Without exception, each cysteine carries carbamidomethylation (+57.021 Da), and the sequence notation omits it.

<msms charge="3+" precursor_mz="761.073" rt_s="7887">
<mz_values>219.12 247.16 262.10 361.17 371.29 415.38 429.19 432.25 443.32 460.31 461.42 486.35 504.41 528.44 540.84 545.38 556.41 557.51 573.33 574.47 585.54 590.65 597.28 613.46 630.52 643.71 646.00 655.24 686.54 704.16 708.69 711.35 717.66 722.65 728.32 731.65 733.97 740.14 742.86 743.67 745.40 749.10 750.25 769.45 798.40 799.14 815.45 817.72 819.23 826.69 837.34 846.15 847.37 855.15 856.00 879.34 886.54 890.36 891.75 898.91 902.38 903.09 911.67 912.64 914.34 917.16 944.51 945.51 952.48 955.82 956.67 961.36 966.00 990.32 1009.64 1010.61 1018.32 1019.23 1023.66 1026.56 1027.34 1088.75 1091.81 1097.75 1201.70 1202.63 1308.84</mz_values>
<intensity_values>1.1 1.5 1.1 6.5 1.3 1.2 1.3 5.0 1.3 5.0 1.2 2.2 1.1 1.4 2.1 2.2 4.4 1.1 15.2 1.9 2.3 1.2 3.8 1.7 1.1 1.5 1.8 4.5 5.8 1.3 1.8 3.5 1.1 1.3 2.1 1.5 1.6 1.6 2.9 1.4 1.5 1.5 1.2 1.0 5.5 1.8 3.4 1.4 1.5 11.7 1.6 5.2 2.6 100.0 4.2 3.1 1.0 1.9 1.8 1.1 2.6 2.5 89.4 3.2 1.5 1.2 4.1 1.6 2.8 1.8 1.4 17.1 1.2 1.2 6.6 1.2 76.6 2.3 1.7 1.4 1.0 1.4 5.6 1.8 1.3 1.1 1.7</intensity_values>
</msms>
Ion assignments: b3 = 361.17; a4 = 432.25; b4 = 460.31; b4 isotope = 461.42; y4 = 486.35; y9 2+ = 540.84; y5 or b5 = 573.33; y10 2+ = 597.28; y6 = 686.54; y12 2+ = 711.35; y7 = 815.45; y14 2+ = 826.69; y15 2+ or b15 2+ = 855.15; y16 2+ = 911.67; y8 = 944.51; y8 isotope = 945.51; y17 2+ = 961.36; y18 2+ = 1018.32; y19 2+ = 1091.81
Possible peptides:
1. VFNVLGETIDLK[+8.0142]EEISDSVR[+10.0083] (prob. 99%)
Modifications: a heavy SILAC label on K12 and a heavy SILAC label on R20; Elemental formula: C87[13C]12H163N19[15N]6O35; Share of listed intensity explained: 73%; Source protein: ATP synthase subunit beta (atpD, A6QIU7); Position in protein: 92-111; Neutral mass: 2280.197 Da; Residues the ladder does not order: L5-G6, E7-T8, I9-D10, I15-S16, D17-R20

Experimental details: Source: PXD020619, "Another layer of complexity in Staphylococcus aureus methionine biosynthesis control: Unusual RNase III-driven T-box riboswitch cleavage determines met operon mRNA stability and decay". Derived from Staphylococcus aureus subsp. aureus str. Newman. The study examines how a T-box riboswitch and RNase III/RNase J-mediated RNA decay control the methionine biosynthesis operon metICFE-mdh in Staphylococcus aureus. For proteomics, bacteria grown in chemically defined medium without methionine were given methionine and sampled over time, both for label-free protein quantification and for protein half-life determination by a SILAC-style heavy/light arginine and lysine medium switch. Digestion protease: trypsin. Spectra were acquired by CID fragmentation. Fragments were measured at unit resolution, so match them within 0.5 m/z.